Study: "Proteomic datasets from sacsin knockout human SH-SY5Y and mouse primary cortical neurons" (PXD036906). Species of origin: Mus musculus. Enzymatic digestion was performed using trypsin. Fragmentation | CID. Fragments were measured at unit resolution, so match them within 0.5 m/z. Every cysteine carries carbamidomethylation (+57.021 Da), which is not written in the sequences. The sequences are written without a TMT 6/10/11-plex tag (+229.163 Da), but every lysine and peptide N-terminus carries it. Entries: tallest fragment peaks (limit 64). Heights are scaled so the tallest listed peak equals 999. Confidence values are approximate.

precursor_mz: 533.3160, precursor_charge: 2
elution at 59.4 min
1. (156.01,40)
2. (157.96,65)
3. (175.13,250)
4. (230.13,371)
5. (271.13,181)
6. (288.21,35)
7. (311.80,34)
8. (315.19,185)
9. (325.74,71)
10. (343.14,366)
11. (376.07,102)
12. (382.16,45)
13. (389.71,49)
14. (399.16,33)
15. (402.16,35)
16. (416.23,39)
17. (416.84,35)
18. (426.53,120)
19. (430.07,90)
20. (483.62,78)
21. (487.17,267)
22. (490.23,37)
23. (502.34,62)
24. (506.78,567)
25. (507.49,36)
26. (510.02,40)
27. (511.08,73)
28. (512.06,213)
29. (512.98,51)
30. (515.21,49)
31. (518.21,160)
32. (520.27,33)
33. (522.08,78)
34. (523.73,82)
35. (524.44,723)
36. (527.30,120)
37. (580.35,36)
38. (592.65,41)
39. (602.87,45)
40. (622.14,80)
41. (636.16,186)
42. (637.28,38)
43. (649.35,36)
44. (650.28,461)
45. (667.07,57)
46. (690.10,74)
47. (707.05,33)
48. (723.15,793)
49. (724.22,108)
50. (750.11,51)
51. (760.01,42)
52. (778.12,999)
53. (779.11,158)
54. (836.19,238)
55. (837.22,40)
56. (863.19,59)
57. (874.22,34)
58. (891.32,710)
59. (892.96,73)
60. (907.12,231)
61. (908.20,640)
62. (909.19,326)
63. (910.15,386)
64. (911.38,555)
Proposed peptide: LSGYQLR (uncertain) / LSGYQIR (uncertain)
Marked peaks (first sequence): y1-NH3 (157.96), y1 (175.13), y2-NH3 (271.13), y2 (288.21), a1 (315.19), b1 (343.14), y3-NH3 (399.16), a2 (402.16), y3 (416.23), b2 (430.07), b3 (487.17), precursor-H2O(2+) (524.44), a4 (622.14), y5 (636.16), y5+i (637.28), b4 (650.28), y6 (723.15), y6+i (724.22), b5 (778.12), b5+i (779.11), b6 (891.32)